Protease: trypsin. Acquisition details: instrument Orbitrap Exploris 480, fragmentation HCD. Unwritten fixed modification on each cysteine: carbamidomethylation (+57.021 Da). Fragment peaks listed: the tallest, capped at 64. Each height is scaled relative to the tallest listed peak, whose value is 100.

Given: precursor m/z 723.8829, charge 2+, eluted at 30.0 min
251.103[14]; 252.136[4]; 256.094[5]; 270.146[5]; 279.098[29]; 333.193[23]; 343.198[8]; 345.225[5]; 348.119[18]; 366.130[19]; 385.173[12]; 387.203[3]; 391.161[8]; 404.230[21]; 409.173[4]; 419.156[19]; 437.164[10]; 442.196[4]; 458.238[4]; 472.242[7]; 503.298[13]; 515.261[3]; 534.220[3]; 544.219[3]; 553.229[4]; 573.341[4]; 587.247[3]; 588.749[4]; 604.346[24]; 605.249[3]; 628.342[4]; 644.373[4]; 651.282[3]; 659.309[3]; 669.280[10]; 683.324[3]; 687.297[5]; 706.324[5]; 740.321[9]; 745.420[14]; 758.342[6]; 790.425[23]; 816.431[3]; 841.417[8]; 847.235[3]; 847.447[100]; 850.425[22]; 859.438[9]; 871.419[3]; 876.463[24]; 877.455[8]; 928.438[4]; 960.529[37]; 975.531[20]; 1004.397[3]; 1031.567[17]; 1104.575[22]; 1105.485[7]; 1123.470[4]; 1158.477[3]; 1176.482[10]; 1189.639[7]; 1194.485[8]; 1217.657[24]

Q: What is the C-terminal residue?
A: Arginine (R).

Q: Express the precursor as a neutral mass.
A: Multiplying (m/z − 1.00728) by 2 gives a neutral mass of 1445.751 Da.

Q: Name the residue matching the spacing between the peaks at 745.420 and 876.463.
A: The interval measures 131.043 and matches methionine (M), residue mass 131.040.

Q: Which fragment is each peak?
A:
y3+ +AVR: 345.225
y5+ +LD: 573.341
y6+ +A: 644.373
y7+ +T: 745.420
y8+ +M: 876.463
y9+ +V: 975.531
y10+ +E: 1104.575
y11+ +L: 1217.657
b3+ +TQL: 343.198
b4+ +E: 472.242
y8-NH3+: 859.438

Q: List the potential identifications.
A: {"TQLEVMTALDAVR": "99%"}

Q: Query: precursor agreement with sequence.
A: Calc. m/z 723.8847, error -2.5 ppm.

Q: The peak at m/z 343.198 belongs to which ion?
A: The signal at m/z 343.198 corresponds to b3+, namely the first 3 residues (TQL), charge 1+.

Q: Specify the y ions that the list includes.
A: y3, y5, y6, y7, y8, y9, y10 and y11.

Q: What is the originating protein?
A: FHA domain/tetratricopeptide repeat protein (MXAN_2520, Q1D9D4), residues 383 to 395.